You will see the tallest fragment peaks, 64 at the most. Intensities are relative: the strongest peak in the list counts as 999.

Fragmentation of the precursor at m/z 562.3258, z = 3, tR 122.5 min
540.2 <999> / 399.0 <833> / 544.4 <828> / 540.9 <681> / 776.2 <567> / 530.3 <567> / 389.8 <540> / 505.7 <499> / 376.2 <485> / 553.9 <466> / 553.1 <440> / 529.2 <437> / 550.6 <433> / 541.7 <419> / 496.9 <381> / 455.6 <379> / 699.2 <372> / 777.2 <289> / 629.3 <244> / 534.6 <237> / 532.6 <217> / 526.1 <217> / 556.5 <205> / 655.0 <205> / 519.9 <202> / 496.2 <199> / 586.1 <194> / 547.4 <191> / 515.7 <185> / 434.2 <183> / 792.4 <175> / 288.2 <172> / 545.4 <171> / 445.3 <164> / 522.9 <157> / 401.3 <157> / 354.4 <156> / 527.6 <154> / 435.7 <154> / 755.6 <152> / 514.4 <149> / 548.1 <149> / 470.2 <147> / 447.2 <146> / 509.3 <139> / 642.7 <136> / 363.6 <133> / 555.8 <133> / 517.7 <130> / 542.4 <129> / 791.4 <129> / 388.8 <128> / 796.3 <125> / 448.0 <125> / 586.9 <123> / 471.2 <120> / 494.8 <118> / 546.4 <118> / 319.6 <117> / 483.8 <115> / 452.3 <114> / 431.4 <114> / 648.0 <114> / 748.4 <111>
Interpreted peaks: 288.2 -> y2 | 388.8 -> y6^2 | 399.0 -> b6^2 | 401.3 -> y3 | 445.3 -> y7^2 | 452.3 -> a2 | 455.6 -> b7^2 | 509.3 -> a3 | 514.4 -> y4 | 529.2 -> b8^2 | 556.5 -> precursor-H2O^3 | 629.3 -> y5
Top candidate: [+229.1629]-HIGTSAIM[+15.9949]DLLLR
Probability correct: 60%
Other possibilities: [+229.1629]-HIGTSALM[+15.9949]DLLLR, 40%
Observed mass: 1683.956 Da

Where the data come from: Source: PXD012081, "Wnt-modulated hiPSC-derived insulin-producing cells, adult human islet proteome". The sample was prepared from Homo sapiens. Sample conditions: run type: fraction series; material: hiPSC-derived pancreatic endocrine cells and adult pancreatic islets (mixed in TMT pool); extract: basic pH reversed-phase peptide fraction. The protease used was trypsin. Spectra were acquired by CID fragmentation; the instrument was Orbitrap Fusion. Fragment masses are of low resolution, good to about 0.5 m/z.